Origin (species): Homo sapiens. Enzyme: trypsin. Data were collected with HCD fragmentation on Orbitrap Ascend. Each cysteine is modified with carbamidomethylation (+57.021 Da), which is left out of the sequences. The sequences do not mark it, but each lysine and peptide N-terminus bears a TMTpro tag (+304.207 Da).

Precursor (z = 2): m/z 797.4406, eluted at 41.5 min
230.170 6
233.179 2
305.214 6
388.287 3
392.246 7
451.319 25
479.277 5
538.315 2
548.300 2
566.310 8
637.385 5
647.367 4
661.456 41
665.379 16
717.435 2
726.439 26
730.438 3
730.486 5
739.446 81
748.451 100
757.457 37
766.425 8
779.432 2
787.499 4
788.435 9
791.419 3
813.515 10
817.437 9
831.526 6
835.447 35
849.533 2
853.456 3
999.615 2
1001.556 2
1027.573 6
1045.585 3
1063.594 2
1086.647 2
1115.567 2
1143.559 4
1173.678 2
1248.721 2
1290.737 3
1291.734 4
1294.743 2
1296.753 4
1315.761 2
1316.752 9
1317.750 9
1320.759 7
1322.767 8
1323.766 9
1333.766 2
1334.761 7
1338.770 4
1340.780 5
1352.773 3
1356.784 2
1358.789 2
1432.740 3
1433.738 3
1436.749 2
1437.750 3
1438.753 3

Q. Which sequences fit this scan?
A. SSSVTS(ph)PIK
Certainty: high

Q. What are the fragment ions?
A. 305.214 cleaved tag, 392.246 b1+, 451.319 y1+, 479.277 b2+, 538.315 a3+, 548.300 b3-H2O+, 566.310 b3+, 637.385 a4+, 647.367 b4-H2O+, 661.456 y3+, 665.379 b4+, 748.451 precursor-H3PO4++, 766.425 b5+, 788.435 precursor-H2O++, 831.526 y5-H3PO4+, 835.447 b6-H3PO4+, 1045.585 b8-H3PO4+, 1115.567 a8+, 1143.559 b8+

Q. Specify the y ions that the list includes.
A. y1 and y3.

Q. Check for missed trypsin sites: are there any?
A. The peptide contains none.

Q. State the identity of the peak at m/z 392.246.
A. The peak at m/z 392.246 is b1+: the first residue (S), charge 1+.

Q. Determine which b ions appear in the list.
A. b1, b2, b3, b4, b5 and b8.